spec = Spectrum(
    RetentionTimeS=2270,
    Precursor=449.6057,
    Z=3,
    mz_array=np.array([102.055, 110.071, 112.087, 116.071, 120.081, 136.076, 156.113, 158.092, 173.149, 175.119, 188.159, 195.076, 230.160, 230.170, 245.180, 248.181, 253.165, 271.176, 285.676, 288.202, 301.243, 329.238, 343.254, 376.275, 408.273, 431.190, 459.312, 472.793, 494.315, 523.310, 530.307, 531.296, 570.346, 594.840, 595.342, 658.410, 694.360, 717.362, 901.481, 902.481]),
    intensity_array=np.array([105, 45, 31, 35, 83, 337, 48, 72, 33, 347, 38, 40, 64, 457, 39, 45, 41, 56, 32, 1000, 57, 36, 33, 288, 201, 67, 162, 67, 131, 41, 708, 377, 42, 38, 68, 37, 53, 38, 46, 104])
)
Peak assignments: 175.119: y1 | 288.202: y2 | 343.254: b1 | 408.273: b3 2+ | 472.793: b4 2+ | 530.307: b5 2+ | 158.092: y1-NH3 | 271.176: y2-NH3 | 717.362: int. K(tmt)DED | 102.055: immonium E | 112.087: immonium R-NH3 | 230.170: cleaved tag
Best match: (tmt)-LK(tmt)DEDLR
ID confidence: 98%
Next best: nothing close
Modifications: a TMT 6/10/11-plex tag on the N-terminus and a TMT 6/10/11-plex tag on K2
Monoisotopic mass: 1345.7971 Da
Share of listed intensity explained: 56%

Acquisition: The sample originates from Mus musculus. Affinity purification of biotin-tagged PI3K p110δ from primary mouse CD4+ T cells, compared with control purifications from BirA-only mice, identifies the p110δ interactome. Purifications from unstimulated and TCR-stimulated cells were compared, and the interactome of naïve CD4+ T cells was compared with that of IL-2-expanded T cell blasts. Three independent experiments were TMT10plex-labelled and pooled. Experimental condition: material: CD4+ T cell blasts; extract: streptavidin affinity purification; mixed: p110δ-AviTag vs control pull-down, unstimulated vs TCR-stimulated. Proteolytic enzyme: trypsin. For these measurements the instrument was Q Exactive Plus and fragmentation was done by HCD.